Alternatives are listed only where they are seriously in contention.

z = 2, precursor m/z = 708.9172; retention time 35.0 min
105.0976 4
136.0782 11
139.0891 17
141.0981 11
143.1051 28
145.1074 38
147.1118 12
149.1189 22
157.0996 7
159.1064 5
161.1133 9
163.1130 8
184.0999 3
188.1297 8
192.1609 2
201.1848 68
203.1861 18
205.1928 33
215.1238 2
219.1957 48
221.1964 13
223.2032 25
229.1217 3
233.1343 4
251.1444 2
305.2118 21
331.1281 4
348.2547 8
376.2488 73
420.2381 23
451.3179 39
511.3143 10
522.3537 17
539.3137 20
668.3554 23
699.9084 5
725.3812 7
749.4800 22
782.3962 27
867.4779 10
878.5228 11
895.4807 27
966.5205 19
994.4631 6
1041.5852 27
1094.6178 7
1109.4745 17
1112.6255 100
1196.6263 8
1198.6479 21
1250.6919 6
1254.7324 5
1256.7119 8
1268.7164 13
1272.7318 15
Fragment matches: y1 = 451.3179; y2 = 522.3537; y5 = 749.4800; y6 = 878.5228; y7 = 1041.5852; b1 = 376.2488; b2 = 539.3137; b3 = 668.3554; b4 = 725.3812; b5 = 782.3962; b6 = 895.4807; b7 = 966.5205; a1 = 348.2547; a2 = 511.3143; precursor-H2O++ = 699.9084; intact tag = 305.2118
Possible peptides:
- (itraq8)-AYEGGIAK(itraq8): high, 99%
Precursor mass error: -2.5 ppm; Share of listed intensity explained: 35%; Bond coverage: 7 of 7; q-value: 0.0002

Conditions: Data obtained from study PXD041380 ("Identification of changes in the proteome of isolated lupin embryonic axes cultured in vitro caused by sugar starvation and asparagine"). Species listed for the study: Lupinus albus and Lupinus mutabilis. The sample: material: embryonic axes; time: 96 h in vitro culture; medium: Heller medium. Proteins were digested with trypsin. Instrument for these spectra: Q Exactive.